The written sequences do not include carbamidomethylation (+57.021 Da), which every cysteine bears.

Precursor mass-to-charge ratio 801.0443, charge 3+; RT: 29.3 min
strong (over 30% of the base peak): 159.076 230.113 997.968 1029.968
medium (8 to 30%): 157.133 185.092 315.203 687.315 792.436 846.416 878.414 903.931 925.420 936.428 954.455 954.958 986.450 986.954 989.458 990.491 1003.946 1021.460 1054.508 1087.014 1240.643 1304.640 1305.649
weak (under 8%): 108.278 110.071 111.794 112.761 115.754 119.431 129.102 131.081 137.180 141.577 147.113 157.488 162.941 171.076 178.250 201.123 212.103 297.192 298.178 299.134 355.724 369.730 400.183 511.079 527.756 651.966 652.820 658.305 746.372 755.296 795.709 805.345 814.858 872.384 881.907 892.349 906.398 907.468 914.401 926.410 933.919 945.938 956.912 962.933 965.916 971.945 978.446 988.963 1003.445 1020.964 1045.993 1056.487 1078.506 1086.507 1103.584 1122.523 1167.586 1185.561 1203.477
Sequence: TGAISTDAENHHLM(ox)DNLRFDK
Estimated probability: 99%
Mods: oxidation on M14
Intensity explained: 59%
Backbone bonds with an ion: 11 of 20
Measured neutral mass: 2400.111 Da
Matched peaks: 230.113 [b3], 1029.968 [y17^2], 159.076 [b2], 997.968 [y17-CH4SO^2], 986.954 [y16^2 M+1], 1021.460 [y17-NH3^2], 1087.014 [y18^2 M+1], 986.450 [y16^2], 954.958 [y16-CH4SO^2 M+1], 878.414 [y14^2], 846.416 [y14-CH4SO^2], 792.436 [y6], 1054.508 [y18-CH4SO^2], 1240.643 [y10-CH4SO], 1305.649 [y10 M+1], 954.455 [y16-CH4SO^2], 1304.640 [y10], 1086.507 [y18^2], 1103.584 [y9-CH4SO], 1167.586 [y9], 131.081 [a2], 1020.964 [y17-H2O^2], 212.103 [b3-H2O], 907.468 [y7], 129.102 [y1-H2O], 652.820 [y10^2], 805.345 [b15^2], 147.113 [y1], 201.123 [IS internal], 527.756 [y8^2], 110.071 [imm. H]

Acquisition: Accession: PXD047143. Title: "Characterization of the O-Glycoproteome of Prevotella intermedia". The specimen is from Prevotella intermedia ATCC 25611 = DSM 20706. The sample: strain: ATCC 25611. Digest: trypsin. MS/MS acquired on Orbitrap Fusion Lumos.